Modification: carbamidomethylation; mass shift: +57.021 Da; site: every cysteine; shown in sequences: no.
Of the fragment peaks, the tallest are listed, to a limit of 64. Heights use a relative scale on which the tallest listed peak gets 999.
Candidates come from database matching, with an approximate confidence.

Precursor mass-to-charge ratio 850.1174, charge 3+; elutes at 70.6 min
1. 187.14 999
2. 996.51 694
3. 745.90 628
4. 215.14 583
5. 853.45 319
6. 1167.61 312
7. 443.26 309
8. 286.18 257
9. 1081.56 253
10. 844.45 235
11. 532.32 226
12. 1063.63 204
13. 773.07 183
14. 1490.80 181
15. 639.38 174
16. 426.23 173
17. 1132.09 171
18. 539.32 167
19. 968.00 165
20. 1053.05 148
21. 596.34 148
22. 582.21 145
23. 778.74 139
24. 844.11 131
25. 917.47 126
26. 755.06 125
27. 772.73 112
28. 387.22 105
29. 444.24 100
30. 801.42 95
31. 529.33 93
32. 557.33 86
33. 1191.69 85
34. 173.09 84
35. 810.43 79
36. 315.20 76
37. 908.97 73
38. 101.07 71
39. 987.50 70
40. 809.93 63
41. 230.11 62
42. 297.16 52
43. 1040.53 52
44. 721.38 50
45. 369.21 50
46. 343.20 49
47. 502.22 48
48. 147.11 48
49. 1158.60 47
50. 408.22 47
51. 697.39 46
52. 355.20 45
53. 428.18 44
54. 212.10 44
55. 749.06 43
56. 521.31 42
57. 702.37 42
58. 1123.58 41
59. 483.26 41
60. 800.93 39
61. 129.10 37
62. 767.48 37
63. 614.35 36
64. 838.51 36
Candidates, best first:
#1 TIATGLGTQSQPSDGAPQAKPVPAQK - almost certain
Formula: C109H182N32O38; Monoisotopic mass: 2547.3293 Da; Precursor error: +0.4 ppm; Bond coverage: 17 of 25; From protein: GAS2-like protein 3 (GAS2L3, Q86XJ1); Organism: Homo sapiens; Measured neutral mass: 2547.330 Da; Order not shown by the fragments: T1-I2, P12-D14, G15-A16, P17-Q18, P21-V22, P23-Q25
Annotated peaks:
1. 187.14 999 a2
2. 996.51 694 y20++
3. 745.90 628 y15++
4. 215.14 583 b2
5. 853.45 319 y17++
6. 1167.61 312 y24++
7. 443.26 309 y4
8. 286.18 257 b3
9. 1081.56 253 y22++
10. 844.45 235 parent-NH3+++
11. 532.32 226 y10++
12. 1063.63 204 y10
13. 773.07 183 unknown
14. 1490.80 181 y15
15. 639.38 174 y6
16. 426.23 173 b5-H2O
17. 1132.09 171 y23++
18. 539.32 167 b6-H2O
19. 968.00 165 y19++
20. 1053.05 148 y21++
21. 596.34 148 y12++
22. 582.21 145 unknown
23. 778.74 139 y24+++
24. 844.11 131 parent-H2O+++
25. 917.47 126 y18++
26. 755.06 125 y23+++
27. 772.73 112 unknown
28. 387.22 105 b4
29. 444.24 100 b5
30. 801.42 95 y16-NH3++
31. 529.33 93 a6
32. 557.33 86 b6
33. 1191.69 85 y12
34. 173.09 84 internal-AT
35. 810.43 79 y16++ isotope
36. 315.20 76 unknown
37. 908.97 73 y18-NH3++
38. 101.07 71 immonium Q
39. 987.50 70 y20-H2O++
40. 809.93 63 y16++
41. 230.11 62 internal-TQ
42. 297.16 52 internal-APQ
43. 1040.53 52 b11-H2O
44. 721.38 50 unknown
45. 369.21 50 b4-H2O
46. 343.20 49 internal-IATG
47. 502.22 48 unknown
48. 147.11 48 y1
49. 1158.60 47 y24-H2O++
50. 408.22 47 unknown
51. 697.39 46 unknown
52. 355.20 45 unknown
53. 428.18 44 internal-QPSD
54. 212.10 44 internal-TQ-H2O
55. 749.06 43 unknown
56. 521.31 42 unknown
57. 702.37 42 unknown
58. 1123.58 41 y23-NH3++
59. 483.26 41 unknown
60. 800.93 39 y16-H2O++
61. 129.10 37 y1-H2O
62. 767.48 37 y7
63. 614.35 36 b7
64. 838.51 36 y8

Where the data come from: The sample originates from Homo sapiens. Recorded for this sample: material: cells; strain: 143B.TK- and its rho0 derivative (mixed); method: SILAC labelling, Q Exactive; silac mix: rho0 cells versus parental 143B.TK- cells. Protein digestion was performed with trypsin. Acquired with HCD fragmentation.